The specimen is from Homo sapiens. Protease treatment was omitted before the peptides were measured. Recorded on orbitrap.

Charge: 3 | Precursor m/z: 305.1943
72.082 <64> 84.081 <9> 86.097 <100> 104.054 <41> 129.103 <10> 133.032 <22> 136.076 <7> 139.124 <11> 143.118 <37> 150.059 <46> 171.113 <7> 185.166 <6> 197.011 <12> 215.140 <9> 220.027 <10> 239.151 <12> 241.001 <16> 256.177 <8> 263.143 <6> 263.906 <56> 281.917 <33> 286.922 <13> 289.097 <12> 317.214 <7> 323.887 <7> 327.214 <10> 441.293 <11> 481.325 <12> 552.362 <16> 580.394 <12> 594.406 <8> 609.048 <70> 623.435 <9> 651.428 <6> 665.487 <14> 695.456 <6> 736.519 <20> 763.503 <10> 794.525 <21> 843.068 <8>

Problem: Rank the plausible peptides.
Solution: AVRPKVLM
Est. probability: 0.99

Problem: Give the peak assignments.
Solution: 86.097 imm L/I | 72.082 imm V | 150.059 y1 | 104.054 imm M | 143.118 a2 | 552.362 b5 | 481.325 internal VRPK | 327.214 b3 | 84.081 imm K-17 | 623.435 a6 | 256.177 internal VR | 317.214 b6-18^2 | 171.113 b2 | 651.428 b6 | 263.143 y2

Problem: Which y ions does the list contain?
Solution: y1 and y2.

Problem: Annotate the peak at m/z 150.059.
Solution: It is y1 at m/z 150.059: the last residue (M), charge 1+.

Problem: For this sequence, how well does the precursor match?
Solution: The error is +3.5 ppm relative to the theoretical m/z of 305.1932.

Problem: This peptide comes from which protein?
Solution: Large ribosomal subunit protein eL34 (RPL34, P49207), residues 58 to 65.